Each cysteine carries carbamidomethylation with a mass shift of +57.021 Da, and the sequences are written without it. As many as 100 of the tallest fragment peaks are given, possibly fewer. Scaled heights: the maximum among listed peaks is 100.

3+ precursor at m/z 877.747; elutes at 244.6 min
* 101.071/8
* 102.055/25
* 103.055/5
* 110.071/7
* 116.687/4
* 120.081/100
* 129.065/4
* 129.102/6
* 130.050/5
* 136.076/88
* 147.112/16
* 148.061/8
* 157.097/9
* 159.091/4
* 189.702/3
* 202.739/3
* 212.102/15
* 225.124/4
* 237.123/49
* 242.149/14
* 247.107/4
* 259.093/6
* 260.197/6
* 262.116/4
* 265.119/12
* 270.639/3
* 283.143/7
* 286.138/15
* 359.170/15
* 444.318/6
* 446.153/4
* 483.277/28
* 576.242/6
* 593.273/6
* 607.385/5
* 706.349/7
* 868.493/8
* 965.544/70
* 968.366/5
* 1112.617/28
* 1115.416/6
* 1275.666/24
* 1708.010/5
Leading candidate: TYSEDNFEELQYFPNFYALLK [firm, 99%]
PTMs: none
Monoisotopic mass: 2630.2217 Da
Explained intensity: 84%
Bonds covered: 10 of 20
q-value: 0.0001
Protein: Secretogranin-3 (SCG3, Q8WXD2)
Position in protein: 265-285
Protein's organism: Homo sapiens
Observed mass: 2630.219 Da
Order not shown by the fragments: T1-Y2, S3-E9, L10-Q11, N15-F16, A18-L19
Annotation:
  101.071 Imm-Q
  102.055 Imm-E
  120.081 Imm-F
  129.102 y1-H2O
  136.076 Imm-Y
  147.112 y1
  212.102 internal PN
  237.123 a2
  242.149 internal LQ
  247.107 b2-H2O
  259.093 internal EE
  260.197 y2
  265.119 b2
  359.170 internal FPN
  444.318 y4
  446.153 internal SEDN
  483.277 y8 2+
  593.273 internal PNFYA
  607.385 y5
  868.493 y7
  965.544 y8
  968.366 b8-H2O
  1112.617 y9
  1115.416 b9
  1275.666 y10

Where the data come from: Organism(s): Homo sapiens. Frozen tumor tissue digested with trypsin; label-free nanoLC-MS/MS on Ultimate 3000 RSLC with EASY-Spray C18 50 cm column coupled to Q Exactive Plus, data-dependent top-15 HCD acquisition. Experimental condition: material: tumor tissue; clinical group: adamantinomatous craniopharyngioma. Digestion: trypsin. Spectra from Q Exactive Plus, fragmentation method HCD.